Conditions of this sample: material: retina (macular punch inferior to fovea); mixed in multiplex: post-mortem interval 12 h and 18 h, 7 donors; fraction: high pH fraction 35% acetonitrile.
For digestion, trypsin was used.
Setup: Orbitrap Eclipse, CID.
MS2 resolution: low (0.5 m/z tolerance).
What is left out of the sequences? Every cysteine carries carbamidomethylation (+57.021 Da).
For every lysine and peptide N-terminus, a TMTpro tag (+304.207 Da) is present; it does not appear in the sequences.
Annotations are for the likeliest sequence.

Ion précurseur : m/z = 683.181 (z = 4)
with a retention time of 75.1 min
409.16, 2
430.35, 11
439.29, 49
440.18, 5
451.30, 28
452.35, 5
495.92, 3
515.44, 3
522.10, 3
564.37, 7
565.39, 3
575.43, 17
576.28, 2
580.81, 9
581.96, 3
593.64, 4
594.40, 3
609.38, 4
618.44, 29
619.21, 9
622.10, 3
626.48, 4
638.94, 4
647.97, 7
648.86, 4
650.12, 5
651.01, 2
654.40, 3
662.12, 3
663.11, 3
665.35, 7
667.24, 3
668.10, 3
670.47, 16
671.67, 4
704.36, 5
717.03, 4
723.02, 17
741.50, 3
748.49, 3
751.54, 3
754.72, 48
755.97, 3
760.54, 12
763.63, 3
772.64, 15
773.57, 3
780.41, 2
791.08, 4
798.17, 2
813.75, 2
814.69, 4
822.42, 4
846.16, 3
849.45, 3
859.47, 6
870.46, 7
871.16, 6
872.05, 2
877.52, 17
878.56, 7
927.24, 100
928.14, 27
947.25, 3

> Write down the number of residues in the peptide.
17 residues in total.

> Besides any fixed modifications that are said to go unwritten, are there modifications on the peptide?
No reportable modification.

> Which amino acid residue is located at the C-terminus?
K (lysine).

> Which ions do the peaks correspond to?
927.24 b12++; 439.29 y5++; 451.30 y1; 877.52 y5; 575.43 b5++; 772.64 b9++; 564.37 y2; 665.35 y3; 878.56 y5 M+1; 452.35 y1 M+1; 565.39 y2 M+1; 780.41 y4

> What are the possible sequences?
#1 TTPLKPSPLPVIPDTIK (0.99)